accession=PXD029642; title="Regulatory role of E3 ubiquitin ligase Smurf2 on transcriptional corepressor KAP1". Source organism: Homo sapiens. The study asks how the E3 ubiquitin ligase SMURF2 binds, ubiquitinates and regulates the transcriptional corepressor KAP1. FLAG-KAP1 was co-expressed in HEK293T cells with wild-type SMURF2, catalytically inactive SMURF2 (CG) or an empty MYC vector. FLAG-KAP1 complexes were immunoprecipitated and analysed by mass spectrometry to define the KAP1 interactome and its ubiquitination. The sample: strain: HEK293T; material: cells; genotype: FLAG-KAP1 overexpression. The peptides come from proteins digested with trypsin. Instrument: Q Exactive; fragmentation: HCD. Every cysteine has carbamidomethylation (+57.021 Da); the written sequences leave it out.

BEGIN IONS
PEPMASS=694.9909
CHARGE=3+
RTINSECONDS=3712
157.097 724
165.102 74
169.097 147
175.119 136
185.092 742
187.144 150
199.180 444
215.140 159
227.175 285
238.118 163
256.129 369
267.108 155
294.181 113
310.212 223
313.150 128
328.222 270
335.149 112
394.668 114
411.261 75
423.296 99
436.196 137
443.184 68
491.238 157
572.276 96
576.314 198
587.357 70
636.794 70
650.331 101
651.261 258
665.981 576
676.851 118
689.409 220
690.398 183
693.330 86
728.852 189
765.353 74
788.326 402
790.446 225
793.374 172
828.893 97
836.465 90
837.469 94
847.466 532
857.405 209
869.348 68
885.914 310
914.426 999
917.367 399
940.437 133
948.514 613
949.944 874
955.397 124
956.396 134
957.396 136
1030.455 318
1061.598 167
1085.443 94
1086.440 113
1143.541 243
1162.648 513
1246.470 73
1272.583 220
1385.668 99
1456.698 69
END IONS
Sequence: SPAGGGAEALELLEHCGVCR (prob. 99%)
PTMs: only the fixed ones
Elemental formula: C85H139N27O30S2
Calculated monoisotopic mass: 2081.9623 Da
Mass error: -5.5 ppm
Explained intensity: 62%
Cleavages seen: 17 of 19
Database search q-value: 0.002
From protein: Transcription intermediary factor 1-beta (TRIM28, Q13263)
Location: 50-69
Taxon: Homo sapiens
Peptide ends: one end was not made by the enzyme
Peak identities: [(175.12, "y1"), (335.15, "y2"), (491.24, "y4"), (788.33, "y6"), (394.67, "y6(2+)"), (917.37, "y7"), (1030.46, "y8"), (1143.54, "y9"), (572.28, "y9(2+)"), (1272.58, "y10"), (636.79, "y10(2+)"), (1385.67, "y11"), (693.33, "y11(2+)"), (1456.70, "y12"), (728.85, "y12(2+)"), (793.37, "y13(2+)"), (828.89, "y14(2+)"), (857.41, "y15(2+)"), (885.91, "y16(2+)"), (914.43, "y17(2+)"), (949.94, "y18(2+)"), (665.98, "y19(3+)"), (185.09, "b2"), (256.13, "b3"), (313.15, "b4"), (940.44, "b11"), (238.12, "b3-H2O"), (157.10, "a2"), (169.10, "int PA"), (199.18, "int LL-CO"), (227.18, "int LL"), (267.11, "int EH")]